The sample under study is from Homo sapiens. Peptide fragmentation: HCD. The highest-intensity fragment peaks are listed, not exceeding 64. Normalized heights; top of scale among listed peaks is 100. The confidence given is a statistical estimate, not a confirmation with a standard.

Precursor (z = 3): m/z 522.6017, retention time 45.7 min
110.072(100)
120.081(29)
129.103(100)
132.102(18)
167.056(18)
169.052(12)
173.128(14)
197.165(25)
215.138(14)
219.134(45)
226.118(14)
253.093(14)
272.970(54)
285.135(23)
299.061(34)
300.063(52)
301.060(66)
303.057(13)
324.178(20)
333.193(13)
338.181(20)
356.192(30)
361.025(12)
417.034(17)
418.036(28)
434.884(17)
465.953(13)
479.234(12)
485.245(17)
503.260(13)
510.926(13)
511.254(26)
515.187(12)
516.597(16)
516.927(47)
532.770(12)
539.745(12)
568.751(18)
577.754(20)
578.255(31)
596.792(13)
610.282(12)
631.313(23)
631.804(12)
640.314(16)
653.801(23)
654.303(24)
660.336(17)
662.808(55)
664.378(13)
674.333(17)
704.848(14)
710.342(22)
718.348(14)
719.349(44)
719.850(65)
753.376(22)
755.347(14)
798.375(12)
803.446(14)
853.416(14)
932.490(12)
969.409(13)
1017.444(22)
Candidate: KLGLHDFDHFHSL (prob. 99%)
Calculated mass: 1564.7787 Da | Intensity explained: 47% | Protein match: RNA 5'-monophosphate methyltransferase (BCDIN3D, Q7Z5W3) | Location: 212-224 | Residues whose order the peaks leave open: G3-L4
What each peak is: imm(H) (110.072); y12 2+ isotope (719.850); y11 2+ (662.808); prec-NH3 3+ (516.927); y2 (219.134); y12 2+ (719.349); y3 (356.192); imm(F) (120.081); y11-H2O 2+ isotope (654.303); y11-H2O 2+ (653.801); int HF (285.135); y8 (1017.444); y12-H2O 2+ (710.342); b6-NH3 2+ (324.178); y3-H2O (338.181); y9 2+ (577.754); y1 (132.102); y9-H2O 2+ (568.751); b11 2+ (674.333); prec-H2O 3+ (516.597); y5 (640.314); int HD (253.093); y6 (755.347); y4 (503.260); b6 (664.378); int HDFD (515.187)